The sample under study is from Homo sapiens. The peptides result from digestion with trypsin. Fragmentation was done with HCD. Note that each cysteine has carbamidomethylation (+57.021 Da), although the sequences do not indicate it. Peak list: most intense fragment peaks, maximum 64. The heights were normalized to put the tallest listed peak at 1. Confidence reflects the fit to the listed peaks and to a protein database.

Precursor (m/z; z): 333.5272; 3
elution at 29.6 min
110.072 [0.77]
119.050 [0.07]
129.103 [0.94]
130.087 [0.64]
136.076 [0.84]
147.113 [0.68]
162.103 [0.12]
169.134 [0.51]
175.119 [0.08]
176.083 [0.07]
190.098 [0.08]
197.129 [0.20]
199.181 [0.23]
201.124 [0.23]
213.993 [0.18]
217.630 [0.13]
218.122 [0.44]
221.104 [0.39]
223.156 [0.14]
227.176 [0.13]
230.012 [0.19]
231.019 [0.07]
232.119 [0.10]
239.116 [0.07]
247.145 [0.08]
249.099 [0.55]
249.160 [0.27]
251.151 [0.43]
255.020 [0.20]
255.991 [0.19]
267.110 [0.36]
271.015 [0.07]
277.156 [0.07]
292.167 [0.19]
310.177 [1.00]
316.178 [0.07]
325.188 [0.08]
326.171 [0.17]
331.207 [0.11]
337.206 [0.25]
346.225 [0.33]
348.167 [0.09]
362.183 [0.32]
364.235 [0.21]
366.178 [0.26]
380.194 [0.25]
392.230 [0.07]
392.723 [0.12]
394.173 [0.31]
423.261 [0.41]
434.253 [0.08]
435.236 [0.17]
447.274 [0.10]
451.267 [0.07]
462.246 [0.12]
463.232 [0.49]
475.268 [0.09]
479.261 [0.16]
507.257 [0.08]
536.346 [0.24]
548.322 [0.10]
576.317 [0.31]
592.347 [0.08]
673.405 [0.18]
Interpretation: PVQ[+0.9840]HLIYK - confident, 99%
Elemental formula: C48H75N11O12; Calculated monoisotopic mass: 997.5597 Da; Cleavages seen: 7 of 7; Protein's organism: Homo sapiens; Precursor neutral mass: 997.560 Da; Order taken from the database: none
Peak annotations:
147.113	y1+
310.177	y2+
423.261	y3+
536.346	y4+
673.405	y5+
337.206	y5++
451.267	y7++
197.129	b2+
326.171	b3+
463.232	b4+
232.119	b4++
576.317	b5+
129.103	y1-H2O+
130.087	y1-NH3+
292.167	y2-H2O+
169.134	a2+
435.236	a4+
548.322	a5+
199.181	internal LI-CO
223.156	internal HL-CO
227.176	internal LI
239.116	internal Q[+0.9840]H-CO
249.160	internal IY-CO
251.151	internal HL
267.110	internal Q[+0.9840]H
277.156	internal IY
364.235	internal HLI
366.178	internal VQ[+0.9840]H
380.194	internal Q[+0.9840]HL
479.261	internal VQ[+0.9840]HL
110.072	H immonium
136.076	Y immonium